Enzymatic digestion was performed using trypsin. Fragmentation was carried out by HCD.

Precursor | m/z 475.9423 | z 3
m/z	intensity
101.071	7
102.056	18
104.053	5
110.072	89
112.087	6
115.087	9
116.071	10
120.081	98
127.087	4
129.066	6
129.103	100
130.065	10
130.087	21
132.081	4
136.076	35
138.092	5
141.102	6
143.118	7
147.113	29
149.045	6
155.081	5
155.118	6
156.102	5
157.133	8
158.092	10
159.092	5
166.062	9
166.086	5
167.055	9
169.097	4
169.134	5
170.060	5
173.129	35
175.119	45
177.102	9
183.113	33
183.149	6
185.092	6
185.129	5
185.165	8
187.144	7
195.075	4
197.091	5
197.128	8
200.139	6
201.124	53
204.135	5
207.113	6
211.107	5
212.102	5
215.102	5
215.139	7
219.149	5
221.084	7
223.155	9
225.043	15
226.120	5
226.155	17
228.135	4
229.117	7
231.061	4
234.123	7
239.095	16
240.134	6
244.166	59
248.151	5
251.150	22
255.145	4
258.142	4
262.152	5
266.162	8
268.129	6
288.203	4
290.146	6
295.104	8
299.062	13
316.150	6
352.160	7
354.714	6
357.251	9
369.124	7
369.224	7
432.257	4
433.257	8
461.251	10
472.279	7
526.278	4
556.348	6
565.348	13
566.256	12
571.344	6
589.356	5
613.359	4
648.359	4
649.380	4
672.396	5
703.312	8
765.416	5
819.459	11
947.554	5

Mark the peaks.
  147.113 y1
  244.166 y2
  357.251 y3
  472.279 y4
  571.344 y5
  672.396 y6
  819.459 y7
  947.554 y8
  229.117 b2
  240.134 b4^2
  129.103 y1-18
  130.087 y1-17
  226.155 y2-18
  211.107 b2-18
  461.251 b4-18
  526.278 b9-18^2
  102.056 a1
  201.124 a2
  316.150 internal TVD
  110.072 H immonium
  120.081 F immonium

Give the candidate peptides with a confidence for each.
  EVLHKFTVDLPK	99%

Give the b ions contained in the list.
b2 and b4.

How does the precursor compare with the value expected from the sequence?
Error +1.6 ppm vs. calculated m/z 475.9415.

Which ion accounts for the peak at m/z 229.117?
m/z 229.117, ion b2, the first 2 residues (EV), charge 1+.

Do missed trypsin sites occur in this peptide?
Number missed: 1, directly after K5.